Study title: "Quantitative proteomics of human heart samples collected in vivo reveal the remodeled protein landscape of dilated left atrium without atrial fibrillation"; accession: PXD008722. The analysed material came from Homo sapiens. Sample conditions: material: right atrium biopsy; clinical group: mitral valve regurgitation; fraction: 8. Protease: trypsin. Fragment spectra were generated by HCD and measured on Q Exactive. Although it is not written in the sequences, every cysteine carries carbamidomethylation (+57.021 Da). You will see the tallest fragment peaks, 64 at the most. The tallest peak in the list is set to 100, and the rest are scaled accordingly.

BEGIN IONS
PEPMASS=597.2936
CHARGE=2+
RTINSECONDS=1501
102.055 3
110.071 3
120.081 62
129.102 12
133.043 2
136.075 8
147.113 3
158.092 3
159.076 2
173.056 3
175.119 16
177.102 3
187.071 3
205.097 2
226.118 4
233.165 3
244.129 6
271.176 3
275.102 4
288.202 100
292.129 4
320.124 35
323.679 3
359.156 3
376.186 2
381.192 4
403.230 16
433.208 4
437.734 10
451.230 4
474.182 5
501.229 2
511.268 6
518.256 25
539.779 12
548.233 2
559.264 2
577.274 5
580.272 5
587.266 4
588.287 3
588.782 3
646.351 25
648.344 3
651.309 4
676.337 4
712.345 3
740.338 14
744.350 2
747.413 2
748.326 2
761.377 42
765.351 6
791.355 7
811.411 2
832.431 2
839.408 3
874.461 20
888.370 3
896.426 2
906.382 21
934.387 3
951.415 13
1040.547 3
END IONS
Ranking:
#1 DGFIDKN(+0.98)DLR (0.99)
Mods: deamidation on N7 | Monoisotopic mass: 1192.5724 Da | Precursor error: +0.2 ppm | Matched intensity: 77% | Bond coverage: 9 of 9 | Protein: Myosin regulatory light chain 2, ventricular/cardiac muscle isoform (MYL2, P10916) | Position in protein: 41-50 | Species: Homo sapiens | Observed mass: 1192.573 Da
Matched peaks: 120.081: imm(F) | 158.092: y1-NH3 | 173.056: b2 | 175.119: y1 | 177.102: internal-GF-CO | 205.097: internal-GF | 244.129: internal-DK | 271.176: y2-NH3 | 288.202: y2 | 292.129: a3 | 320.124: b3 | 323.679: y5²⁺ | 359.156: internal-DKN(+0.98) | 376.186: internal-FID | 381.192: y6²⁺ | 403.230: y3 | 433.208: b4 | 437.734: y7²⁺ | 474.182: internal-DKN(+0.98)D | 501.229: y4-NH3 | 511.268: y8²⁺ | 518.256: y4 | 539.779: y9²⁺ | 548.233: b5 | 588.287: precursor-H2O²⁺ | 588.782: precursor-NH3²⁺ | 646.351: y5 | 744.350: y6-NH3 | 761.377: y6 | 791.355: b7 | 874.461: y7 | 888.370: b8-H2O | 906.382: b8